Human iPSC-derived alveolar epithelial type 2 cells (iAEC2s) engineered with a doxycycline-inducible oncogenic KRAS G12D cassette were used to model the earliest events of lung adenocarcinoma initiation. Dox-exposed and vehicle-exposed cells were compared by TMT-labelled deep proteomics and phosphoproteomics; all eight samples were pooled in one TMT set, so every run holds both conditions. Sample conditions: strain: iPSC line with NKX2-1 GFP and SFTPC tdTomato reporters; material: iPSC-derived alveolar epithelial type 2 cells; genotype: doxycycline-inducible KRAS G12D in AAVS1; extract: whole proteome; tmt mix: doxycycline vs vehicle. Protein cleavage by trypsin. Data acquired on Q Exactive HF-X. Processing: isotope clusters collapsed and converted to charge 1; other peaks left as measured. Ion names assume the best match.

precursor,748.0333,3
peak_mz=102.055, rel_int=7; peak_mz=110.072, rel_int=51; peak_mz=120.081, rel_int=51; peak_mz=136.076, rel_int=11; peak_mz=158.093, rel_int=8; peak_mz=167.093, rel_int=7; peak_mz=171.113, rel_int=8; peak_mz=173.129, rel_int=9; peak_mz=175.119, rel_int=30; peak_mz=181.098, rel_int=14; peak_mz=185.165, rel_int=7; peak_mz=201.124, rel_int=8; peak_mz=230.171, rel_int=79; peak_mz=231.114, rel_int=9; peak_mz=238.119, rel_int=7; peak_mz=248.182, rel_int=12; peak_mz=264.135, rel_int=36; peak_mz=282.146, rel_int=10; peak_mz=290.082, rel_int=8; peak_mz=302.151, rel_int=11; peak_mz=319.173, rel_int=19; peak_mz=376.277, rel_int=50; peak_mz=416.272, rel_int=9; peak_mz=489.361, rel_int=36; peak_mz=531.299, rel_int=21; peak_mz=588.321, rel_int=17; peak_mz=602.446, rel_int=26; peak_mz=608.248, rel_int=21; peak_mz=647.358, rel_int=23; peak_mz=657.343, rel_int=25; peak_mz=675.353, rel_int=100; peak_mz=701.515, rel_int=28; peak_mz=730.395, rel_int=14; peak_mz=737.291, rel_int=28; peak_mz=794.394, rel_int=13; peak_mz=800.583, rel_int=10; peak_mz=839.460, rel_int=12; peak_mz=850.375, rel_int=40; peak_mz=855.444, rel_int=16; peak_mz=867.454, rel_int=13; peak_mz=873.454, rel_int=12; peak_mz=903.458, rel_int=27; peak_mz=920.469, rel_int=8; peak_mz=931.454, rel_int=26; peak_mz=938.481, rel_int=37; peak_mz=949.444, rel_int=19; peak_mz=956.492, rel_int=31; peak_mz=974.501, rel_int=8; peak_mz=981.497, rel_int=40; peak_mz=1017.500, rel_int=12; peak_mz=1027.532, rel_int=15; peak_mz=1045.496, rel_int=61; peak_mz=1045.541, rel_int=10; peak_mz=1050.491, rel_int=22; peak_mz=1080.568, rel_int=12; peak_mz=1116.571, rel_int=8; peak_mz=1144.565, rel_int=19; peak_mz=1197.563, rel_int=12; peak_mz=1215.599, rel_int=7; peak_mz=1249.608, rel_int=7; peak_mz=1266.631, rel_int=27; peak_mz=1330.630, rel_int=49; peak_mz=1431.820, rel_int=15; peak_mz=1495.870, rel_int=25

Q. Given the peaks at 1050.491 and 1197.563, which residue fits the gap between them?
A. Difference 147.072, in line with phenylalanine (F) (residue mass 147.068).

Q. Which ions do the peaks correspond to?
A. 175.119 is y(1) +R, 319.173 is y(3) +GS, 608.248 is y(5) +C(+57.02)E, 737.291 is y(6) +E, 850.375 is y(7) +L, 949.444 is y(8) +V, 1050.491 is y(9) +T, 1197.563 is y(10) +F, 416.272 is b(2) +(+229.16)-SV, 531.299 is b(3) +D, 588.321 is b(4) +G, 675.353 is b(5) +S, 873.454 is b(7) +PT, 974.501 is b(8) +T, 1045.541 is b(9) +A, 158.093 is y(1)-NH3, 657.343 is b(5)-H2O, 855.444 is b(7)-H2O, 956.492 is b(8)-H2O, 1027.532 is b(9)-H2O, 647.358 is a(5), 102.055 is immonium E, 120.081 is immonium F, 230.171 is whole tag

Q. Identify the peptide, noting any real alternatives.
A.
1) (+229.16)-SVDGSPTTAFTVLEC(+57.02)EGSR (near certain)

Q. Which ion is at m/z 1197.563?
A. That peak, m/z 1197.563, is y(10): the last 10 residues (FTVLECEGSR), charge 1+.

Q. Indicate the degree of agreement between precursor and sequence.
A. The theoretical value, m/z 748.0335, yields a relative error of -0.2 ppm.

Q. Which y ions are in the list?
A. y1, y3, y5, y6, y7, y8, y9 and y10.